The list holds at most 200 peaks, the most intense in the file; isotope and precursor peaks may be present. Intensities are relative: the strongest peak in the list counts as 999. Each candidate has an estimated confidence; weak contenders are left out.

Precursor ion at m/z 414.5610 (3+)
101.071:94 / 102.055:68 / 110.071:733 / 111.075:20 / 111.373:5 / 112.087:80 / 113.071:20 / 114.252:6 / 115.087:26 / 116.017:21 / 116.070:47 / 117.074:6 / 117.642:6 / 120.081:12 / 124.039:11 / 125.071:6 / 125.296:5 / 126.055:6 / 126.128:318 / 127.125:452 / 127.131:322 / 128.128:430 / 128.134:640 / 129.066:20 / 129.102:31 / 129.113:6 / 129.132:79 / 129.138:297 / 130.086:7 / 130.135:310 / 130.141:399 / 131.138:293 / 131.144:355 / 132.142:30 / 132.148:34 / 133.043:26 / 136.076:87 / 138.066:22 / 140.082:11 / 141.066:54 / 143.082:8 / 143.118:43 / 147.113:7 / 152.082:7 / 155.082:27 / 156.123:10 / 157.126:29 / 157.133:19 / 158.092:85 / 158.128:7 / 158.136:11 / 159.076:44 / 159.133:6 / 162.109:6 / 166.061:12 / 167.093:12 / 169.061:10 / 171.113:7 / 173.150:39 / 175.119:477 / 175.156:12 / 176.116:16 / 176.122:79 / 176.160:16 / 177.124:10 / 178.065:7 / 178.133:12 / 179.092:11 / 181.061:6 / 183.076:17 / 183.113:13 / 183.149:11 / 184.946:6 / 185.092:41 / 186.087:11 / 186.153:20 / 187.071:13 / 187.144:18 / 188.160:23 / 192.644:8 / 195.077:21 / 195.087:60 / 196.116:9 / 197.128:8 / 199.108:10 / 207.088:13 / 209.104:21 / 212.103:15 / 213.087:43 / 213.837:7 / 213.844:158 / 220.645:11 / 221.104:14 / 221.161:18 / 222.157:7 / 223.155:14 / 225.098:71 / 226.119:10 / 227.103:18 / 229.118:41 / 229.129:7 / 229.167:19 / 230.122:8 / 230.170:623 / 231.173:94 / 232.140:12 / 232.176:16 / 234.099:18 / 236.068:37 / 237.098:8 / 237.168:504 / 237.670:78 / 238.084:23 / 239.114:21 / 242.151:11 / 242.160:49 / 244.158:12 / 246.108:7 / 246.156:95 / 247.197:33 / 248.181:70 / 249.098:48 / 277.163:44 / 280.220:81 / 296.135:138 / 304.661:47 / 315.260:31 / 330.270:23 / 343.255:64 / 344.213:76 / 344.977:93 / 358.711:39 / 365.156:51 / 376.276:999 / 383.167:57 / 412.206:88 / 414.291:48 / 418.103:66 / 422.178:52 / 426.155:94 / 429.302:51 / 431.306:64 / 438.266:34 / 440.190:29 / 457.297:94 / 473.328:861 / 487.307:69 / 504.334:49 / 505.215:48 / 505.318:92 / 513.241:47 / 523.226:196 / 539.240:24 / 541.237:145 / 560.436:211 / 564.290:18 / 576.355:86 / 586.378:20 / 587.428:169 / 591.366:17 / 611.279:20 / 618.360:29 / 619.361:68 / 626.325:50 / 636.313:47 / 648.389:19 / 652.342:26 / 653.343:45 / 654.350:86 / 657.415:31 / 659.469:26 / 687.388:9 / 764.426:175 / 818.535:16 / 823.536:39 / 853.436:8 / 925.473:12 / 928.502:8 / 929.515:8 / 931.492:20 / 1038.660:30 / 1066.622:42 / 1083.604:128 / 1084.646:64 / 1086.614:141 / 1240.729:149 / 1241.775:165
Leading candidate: TGHSGTLDPK[TMT6plex] (99%)
Modified residues: a TMT 6/10/11-plex tag on K10
Calculated monoisotopic mass: 1240.6615 Da
Bond coverage: 7 of 9
Observed mass: 1240.661 Da
Residues the ladder does not order: T1-G2, L7-D8
Matched peaks: immonium H (110.07) | immonium H isotope (111.08) | reporter ion (126.13) | reporter ion (127.13) | reporter ion (127.13) | reporter ion (128.13) | reporter ion (128.13) | reporter ion (129.13) | reporter ion (129.14) | reporter ion (130.14) | reporter ion (130.14) | reporter ion (131.14) | reporter ion (131.14) | reporter ion isotope (132.14) | reporter ion isotope (132.15) | b2-H2O (141.07) | b2 (159.08) | int. GH-CO (167.09) | int. DP-CO (185.09) | int. GH (195.09) | int. HS-H2O (207.09) | int. DP (213.09) | int. HS (225.10) | int. LD (229.12) | int. LD isotope (230.12) | tag ion (230.17) | tag ion isotope (231.17) | tag ion 2nd isotope (232.18) | y2++ (237.17) | y2++ isotope (237.67) | int. SGT (246.11) | b3 (296.14) | b4-H2O (365.16) | y1 (376.28) | b4 (383.17) | b5-H2O (422.18) | b5 (440.19) | y2 (473.33) | a6 (513.24) | b6-H2O (523.23) | b6 (541.24) | b7-H2O (636.31) | y7-NH3 (929.52) | y8 (1083.60)

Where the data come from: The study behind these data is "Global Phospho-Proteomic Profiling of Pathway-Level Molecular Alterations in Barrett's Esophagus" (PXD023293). The biological material was derived from Homo sapiens. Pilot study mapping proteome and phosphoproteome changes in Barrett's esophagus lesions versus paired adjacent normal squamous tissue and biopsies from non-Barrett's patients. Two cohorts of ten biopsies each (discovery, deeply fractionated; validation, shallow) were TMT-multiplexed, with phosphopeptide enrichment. Conditions of this sample: material: esophageal biopsy; multiplexed: Barrett's esophagus, paired adjacent normal and non-Barrett's control biopsies. The protease used was trypsin. What were the spectra measured on? Q Exactive HF-X. Note that fragments of known charge are reported as if singly charged.